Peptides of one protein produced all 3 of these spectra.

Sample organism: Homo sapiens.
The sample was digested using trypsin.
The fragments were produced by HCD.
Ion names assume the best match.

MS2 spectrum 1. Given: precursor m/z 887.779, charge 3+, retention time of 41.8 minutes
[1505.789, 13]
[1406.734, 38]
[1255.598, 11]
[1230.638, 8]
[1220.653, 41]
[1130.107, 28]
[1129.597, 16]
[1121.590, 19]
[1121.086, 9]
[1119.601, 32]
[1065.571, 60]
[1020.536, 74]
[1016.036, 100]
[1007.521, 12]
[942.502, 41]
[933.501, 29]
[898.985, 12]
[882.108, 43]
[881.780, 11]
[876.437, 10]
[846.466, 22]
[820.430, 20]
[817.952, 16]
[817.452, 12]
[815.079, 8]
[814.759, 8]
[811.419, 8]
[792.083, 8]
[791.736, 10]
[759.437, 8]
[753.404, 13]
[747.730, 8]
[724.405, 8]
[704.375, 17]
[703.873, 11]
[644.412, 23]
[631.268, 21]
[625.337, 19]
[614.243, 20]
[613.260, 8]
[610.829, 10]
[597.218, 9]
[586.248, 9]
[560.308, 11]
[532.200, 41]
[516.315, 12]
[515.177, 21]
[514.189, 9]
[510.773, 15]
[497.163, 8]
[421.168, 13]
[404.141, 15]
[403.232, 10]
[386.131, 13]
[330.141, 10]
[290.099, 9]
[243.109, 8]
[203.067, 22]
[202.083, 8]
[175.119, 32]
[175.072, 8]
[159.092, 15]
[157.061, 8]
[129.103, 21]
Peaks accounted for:
  1016.04 y17^2
  1020.54 y9
  1065.57 y18^2
  882.11 precursor-NH3^3
  532.20 b5
  942.50 y16^2
  1220.65 y11
  1406.73 y12
  175.12 y1
  1119.60 y10
  933.50 y8
  1130.11 y19^2 isotope
  644.41 y5
  846.47 y7
  203.07 b2
  515.18 b5-NH3
  631.27 b6
  614.24 b6-NH3
  820.43 y21^3
  1121.59 y19-NH3^2 isotope
  704.38 y12^2 isotope
  817.95 y14^2 isotope
  1129.60 y19^2
  510.77 y9^2
  404.14 b4
  159.09 Imm-W
  386.13 b4-H2O
  753.40 y13^2
  1505.79 y13
  1007.52 y17-NH3^2
  817.45 y14^2
  898.99 y15^2
  516.32 y4
  560.31 y10^2
  1255.60 b11
  703.87 y12^2
  881.78 precursor-H2O^3
  330.14 int. SNQ
  610.83 y11^2
  403.23 y3
  290.10 b3
  514.19 b5-H2O
  1121.09 y19-NH3^2
  175.07 a2
  759.44 y6
  243.11 int. NQ
  613.26 b6-H2O
  202.08 int. SN
Proposed sequence: SDSNQVFSYKVWTVSSSDKLLDR
Conf.: 99%
Also possible: none close

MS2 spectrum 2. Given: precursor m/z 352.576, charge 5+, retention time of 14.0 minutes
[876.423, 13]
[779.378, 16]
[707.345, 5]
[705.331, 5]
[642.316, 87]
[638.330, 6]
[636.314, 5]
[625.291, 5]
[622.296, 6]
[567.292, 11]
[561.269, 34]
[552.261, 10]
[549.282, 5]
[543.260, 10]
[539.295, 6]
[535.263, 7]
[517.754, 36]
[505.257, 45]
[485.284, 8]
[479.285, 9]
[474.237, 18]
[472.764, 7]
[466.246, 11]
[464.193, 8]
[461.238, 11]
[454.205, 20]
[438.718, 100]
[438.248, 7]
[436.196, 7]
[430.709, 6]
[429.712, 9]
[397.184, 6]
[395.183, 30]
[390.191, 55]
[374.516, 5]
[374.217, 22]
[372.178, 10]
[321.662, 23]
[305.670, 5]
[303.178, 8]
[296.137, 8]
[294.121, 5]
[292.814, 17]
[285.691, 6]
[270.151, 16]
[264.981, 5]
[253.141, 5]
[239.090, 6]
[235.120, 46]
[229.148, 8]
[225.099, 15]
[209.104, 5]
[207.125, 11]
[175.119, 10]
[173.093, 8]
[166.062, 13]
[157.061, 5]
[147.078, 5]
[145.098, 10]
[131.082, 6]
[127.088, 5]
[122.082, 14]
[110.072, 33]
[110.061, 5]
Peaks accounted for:
  438.72 y7^2
  642.32 y5
  390.19 y6^2
  235.12 int. PH
  505.26 y4
  517.75 y9^2
  561.27 y10^2
  110.07 Imm-H
  321.66 y5^2
  374.22 y3
  474.24 y8^2
  292.81 y7^3
  779.38 y6
  225.10 int. SH
  876.42 y7
  207.13 int. PH-CO
  175.12 y1
  145.10 a2
  372.18 int. PHH
  552.26 y10-H2O^2
  173.09 b2
  303.18 y2
  296.14 int. SHA
  397.18 b4
  638.33 b7
  625.29 y5-NH3
  209.10 int. HA
  707.35 b8-H2O
  374.52 y10^3
Proposed sequence: ATSHAGLSSAPHHMAQR
Conf.: 99%
Also possible: none close

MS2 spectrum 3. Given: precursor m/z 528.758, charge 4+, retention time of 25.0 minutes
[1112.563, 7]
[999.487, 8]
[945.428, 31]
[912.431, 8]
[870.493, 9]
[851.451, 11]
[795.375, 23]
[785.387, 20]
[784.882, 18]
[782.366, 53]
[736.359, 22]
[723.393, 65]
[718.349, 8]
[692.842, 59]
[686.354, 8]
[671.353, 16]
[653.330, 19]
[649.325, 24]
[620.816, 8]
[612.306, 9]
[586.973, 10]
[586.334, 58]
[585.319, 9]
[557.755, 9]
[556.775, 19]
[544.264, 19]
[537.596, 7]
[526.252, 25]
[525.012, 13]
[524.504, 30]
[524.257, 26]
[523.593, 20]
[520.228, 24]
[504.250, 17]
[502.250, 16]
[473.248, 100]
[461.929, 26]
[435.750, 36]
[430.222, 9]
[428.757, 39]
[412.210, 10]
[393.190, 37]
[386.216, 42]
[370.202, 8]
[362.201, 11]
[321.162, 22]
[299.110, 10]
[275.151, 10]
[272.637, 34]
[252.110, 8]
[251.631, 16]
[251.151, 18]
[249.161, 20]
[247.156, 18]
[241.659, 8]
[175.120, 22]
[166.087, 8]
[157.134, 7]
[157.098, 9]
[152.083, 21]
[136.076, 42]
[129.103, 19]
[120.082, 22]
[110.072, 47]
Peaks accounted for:
  473.25 y4
  723.39 y6
  692.84 y12^2
  586.33 y5
  110.07 Imm-H
  386.22 y3
  272.64 b4^2
  524.50 precursor-NH3^4
  524.26 precursor-H2O^4
  526.25 b4-H2O
  649.33 y11^2
  321.16 b5^2
  175.12 y1
  736.36 y13^2
  120.08 Imm-F
  152.08 a1
  523.59 y14^3
  785.39 y14^2 isotope
  544.26 b4
  784.88 y14^2
  251.15 int. LH
  851.45 y7
  362.20 y6^2
  275.15 b2-H2O
  412.21 b3-H2O
  612.31 y10-NH3^2
  430.22 b3
  557.76 b10^2
  912.43 b16^2
  620.82 y10^2
  252.11 int. HN
  1112.56 y9
Proposed sequence: (ac)-HLHNPSSGQNFQHLSPNR
Conf.: 99%
Also possible: none close

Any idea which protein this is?
Ankyrin repeat domain-containing protein 55 (ANKRD55, Q3KP44).

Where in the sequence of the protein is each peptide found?
ATSHAGLSSAPHHMAQR (453-469), SDSNQVFSYKVWTVSSSDKLLDR (496-518), HLHNPSSGQNFQHLSPNR (537-554).

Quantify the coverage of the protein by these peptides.
Coverage 9% (58/614 residues).